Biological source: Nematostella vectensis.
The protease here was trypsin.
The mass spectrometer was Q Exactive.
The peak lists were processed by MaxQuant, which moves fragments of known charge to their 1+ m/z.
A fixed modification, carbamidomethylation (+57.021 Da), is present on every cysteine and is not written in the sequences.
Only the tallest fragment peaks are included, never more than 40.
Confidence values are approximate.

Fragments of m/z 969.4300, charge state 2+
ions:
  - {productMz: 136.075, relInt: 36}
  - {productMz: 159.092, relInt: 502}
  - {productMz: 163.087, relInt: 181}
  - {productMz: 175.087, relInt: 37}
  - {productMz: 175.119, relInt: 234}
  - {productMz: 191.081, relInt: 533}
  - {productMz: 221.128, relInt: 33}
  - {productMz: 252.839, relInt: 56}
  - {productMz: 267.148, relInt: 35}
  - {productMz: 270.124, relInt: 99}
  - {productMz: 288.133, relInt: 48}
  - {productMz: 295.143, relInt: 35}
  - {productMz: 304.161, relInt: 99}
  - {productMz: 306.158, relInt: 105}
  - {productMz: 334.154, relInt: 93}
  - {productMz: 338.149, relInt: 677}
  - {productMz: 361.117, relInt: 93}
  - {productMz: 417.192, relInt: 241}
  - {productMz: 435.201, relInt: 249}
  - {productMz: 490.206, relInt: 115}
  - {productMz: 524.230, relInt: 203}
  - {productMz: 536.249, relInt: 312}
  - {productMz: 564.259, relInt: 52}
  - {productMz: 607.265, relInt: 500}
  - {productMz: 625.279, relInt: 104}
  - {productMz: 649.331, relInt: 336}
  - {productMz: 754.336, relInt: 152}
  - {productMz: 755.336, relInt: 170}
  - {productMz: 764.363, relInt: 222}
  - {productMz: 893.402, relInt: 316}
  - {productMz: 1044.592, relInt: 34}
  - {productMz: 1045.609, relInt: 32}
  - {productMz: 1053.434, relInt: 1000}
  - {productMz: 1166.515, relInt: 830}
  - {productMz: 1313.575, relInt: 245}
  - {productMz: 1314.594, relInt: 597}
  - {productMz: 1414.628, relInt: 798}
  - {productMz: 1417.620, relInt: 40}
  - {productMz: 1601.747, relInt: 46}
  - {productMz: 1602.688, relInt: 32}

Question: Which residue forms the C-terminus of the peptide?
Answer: R, that is, arginine.

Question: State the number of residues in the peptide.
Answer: It has 14 residues.

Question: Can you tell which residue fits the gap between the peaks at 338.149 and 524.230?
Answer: The distance between the peaks is 186.081, which fits the residue mass of tryptophan (W), 186.079.

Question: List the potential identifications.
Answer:
- [Carbamyl]-FFWTFLCEDLTMER: high

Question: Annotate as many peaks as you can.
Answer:
1053.434	y8
1166.515	y9
1414.628	y11
338.149	b2
191.081	b1
159.092	immonium W
607.265	b4-H2O
649.331	y5
893.402	y7
536.249	y4
435.201	y3
1313.575	y10
417.192	y3-H2O
175.119	y1
764.363	y6
524.230	b3
163.087	a1
754.336	b5-H2O
306.158	FW-CO internal
625.279	b4
270.124	WT-H2O internal
304.161	y2
334.154	FW internal
288.133	WT internal

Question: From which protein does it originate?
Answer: Uncharacterized protein (NEMVEDRAFT_v1g243058, A7S5T2), residues 126 to 139.